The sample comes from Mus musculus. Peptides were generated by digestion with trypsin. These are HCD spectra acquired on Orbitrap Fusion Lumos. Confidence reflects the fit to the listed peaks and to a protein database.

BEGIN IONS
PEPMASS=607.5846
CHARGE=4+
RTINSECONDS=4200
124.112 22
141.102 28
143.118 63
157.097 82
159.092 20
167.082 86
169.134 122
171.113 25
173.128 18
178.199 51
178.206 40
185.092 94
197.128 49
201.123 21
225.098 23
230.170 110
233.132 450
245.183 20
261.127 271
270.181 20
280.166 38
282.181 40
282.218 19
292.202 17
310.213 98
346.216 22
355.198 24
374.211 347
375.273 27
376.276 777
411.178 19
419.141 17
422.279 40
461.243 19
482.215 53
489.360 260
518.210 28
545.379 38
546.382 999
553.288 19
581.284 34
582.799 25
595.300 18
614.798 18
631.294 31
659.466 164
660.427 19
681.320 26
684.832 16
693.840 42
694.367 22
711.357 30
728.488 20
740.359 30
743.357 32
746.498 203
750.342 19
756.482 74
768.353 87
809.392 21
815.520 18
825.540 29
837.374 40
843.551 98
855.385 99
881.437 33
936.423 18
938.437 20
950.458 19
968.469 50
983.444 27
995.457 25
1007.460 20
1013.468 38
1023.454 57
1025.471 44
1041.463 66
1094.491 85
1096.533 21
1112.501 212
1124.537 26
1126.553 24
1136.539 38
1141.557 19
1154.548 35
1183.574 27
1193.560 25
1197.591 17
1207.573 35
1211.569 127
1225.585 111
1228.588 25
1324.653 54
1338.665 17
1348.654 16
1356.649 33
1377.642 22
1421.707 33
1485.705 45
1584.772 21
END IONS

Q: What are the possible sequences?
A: M(+15.99)LISSEDVLHSWAVPSLGLK(+229.16)
Match probability: 0.99
Lower-ranked matches: none in contention

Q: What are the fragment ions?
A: 143.118 int AV-CO; 157.097 int PS-CO; 159.092 imm. W; 167.082 int PS-H2O; 171.113 int AV; 173.128 int IS-CO; 185.092 int PS; 197.128 b2-CH4SO; 201.123 int IS; 225.098 int HS; 230.170 intact tag; 233.132 a2; 245.183 y2++; 261.127 b2; 310.213 b3-CH4SO; 346.216 a3; 355.198 int AVPS; 374.211 b3; 376.276 y1; 411.178 int HSW; 419.141 int SSED; 422.279 y6++; 461.243 b4; 482.215 int HSWA; 489.360 y2; 546.382 y3; 614.798 b11++; 659.466 y4; 728.488 y5-H2O; 743.357 b13++; 746.498 y5; 825.540 y6-H2O; 843.551 y6; 1141.557 b10; 1228.588 b11; 1421.707 b13-CH4SO; 1485.705 b13; 1584.772 b14

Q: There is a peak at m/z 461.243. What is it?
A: The signal at m/z 461.243 is annotated b4: the first 4 residues (MLIS), charge 1+.